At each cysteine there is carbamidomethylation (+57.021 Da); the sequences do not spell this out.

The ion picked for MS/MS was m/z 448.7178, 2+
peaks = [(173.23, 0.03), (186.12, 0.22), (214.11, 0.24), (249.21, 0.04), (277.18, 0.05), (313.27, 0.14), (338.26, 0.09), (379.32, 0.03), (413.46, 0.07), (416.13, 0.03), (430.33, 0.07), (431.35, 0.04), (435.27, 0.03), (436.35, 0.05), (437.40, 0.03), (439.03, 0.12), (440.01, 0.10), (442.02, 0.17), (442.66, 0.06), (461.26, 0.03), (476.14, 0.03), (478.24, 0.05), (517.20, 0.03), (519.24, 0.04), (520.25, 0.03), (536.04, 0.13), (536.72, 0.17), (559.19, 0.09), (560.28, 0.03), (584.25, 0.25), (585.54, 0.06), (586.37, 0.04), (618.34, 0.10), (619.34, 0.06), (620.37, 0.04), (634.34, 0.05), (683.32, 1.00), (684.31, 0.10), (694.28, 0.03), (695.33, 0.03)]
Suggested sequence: NVVMDYR
Match confidence: 95%
Theoretical neutral mass: 895.4222 Da; Mass error: -1.3 ppm; Share of listed intensity explained: 55%; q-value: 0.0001; Neutral mass: 895.421 Da; Stretches of unproven order: N1-V2, M4-D5, Y6-R7
Peak assignments: a2 (186.12) | b2 (214.11) | b3 (313.27) | y2 (338.26) | y3-H2O (435.27) | b5 (559.19) | b5+i (560.28) | y4 (584.25) | y5 (683.32) | y5+i (684.31) | a6 (694.28)

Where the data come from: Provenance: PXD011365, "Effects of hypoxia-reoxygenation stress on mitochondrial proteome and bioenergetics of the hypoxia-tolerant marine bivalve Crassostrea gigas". Sample from Magallana gigas. Conditions of this sample: material: gill mitochondria; extract: phosphoprotein-enriched mitochondrial proteins. Proteolysis: trypsin. Low-resolution MS/MS; allow 0.5 m/z on fragment masses.